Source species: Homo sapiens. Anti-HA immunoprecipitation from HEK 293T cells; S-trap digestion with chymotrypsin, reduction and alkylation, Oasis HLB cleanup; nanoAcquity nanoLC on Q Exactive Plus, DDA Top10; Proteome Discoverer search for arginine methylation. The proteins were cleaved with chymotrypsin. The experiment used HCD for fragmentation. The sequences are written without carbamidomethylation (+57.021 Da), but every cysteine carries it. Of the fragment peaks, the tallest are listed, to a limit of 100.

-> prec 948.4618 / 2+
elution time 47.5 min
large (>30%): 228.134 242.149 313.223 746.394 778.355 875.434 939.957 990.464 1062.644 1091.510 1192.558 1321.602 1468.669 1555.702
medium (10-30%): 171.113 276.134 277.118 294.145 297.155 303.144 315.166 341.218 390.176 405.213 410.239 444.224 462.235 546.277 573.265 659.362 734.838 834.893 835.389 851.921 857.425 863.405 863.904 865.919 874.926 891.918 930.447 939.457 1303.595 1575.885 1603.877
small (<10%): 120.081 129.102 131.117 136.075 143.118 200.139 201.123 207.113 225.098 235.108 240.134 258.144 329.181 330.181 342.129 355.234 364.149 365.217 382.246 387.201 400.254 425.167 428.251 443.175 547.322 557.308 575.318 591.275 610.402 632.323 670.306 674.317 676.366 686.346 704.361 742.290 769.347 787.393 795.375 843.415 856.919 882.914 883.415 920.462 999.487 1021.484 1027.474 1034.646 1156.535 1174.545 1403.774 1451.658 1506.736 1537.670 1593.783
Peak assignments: y2 at 303.144; y3 at 390.176; y4 at 546.277; y5 at 659.362; y6 at 746.394; y7 at 875.434; y8 at 990.464; y9 at 1091.510; y10 at 1192.558; y11 at 1321.602; y12 at 1468.669; y12²⁺ at 734.838; y13 at 1555.702; y13²⁺ at 778.355; y14²⁺ at 834.893; y15²⁺ at 863.405; y16²⁺ at 891.918; b2 at 171.113; b3 at 228.134; b4 at 341.218; b5 at 428.251; b6 at 575.318; b7 at 704.361; b10 at 1021.484; b14 at 1506.736; b15 at 1593.783; b16²⁺ at 865.919; y7-H2O at 857.425; y10-H2O at 1174.545; y11-H2O at 1303.595; y13-H2O²⁺ at 769.347; y16-H2O²⁺ at 882.914; b5-H2O at 410.239; b6-H2O at 557.308; b7-H2O at 686.346; b8-H2O at 787.393; b16-H2O²⁺ at 856.919; a2 at 143.118; a3 at 200.139; a4 at 313.223; a5 at 400.254; a6 at 547.322; a7 at 676.366; parent-H2O²⁺ at 939.457; internal LS at 201.123; internal SF-CO at 207.113; internal SH at 225.098; internal SF at 235.108; internal GLS-H2O at 240.134; internal GLS at 258.144; internal FE at 277.118; internal GGLS at 315.166; internal SFE at 364.149; internal GLSF at 405.213; immonium F at 120.081; y14²⁺ iso1 at 835.389; y15²⁺ iso1 at 863.904; y16-H2O²⁺ iso1 at 883.415; parent-H2O²⁺ iso1 at 939.957
Likeliest peptide: IGGLSFETTDESLRSHF
Confidence: secure
Theoretical neutral mass: 1894.9061 Da
Explained intensity: 74%
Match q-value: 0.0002
Neutral mass: 1894.909 Da
Further peaks fit a co-eluting peptide: IQLVRPGVAQPEDTVQF (2+, m/z 949.01): b2 at 242.149; y2 at 294.145; b3 at 355.234; b5 at 610.402; b10 at 1062.644; b15 at 1603.877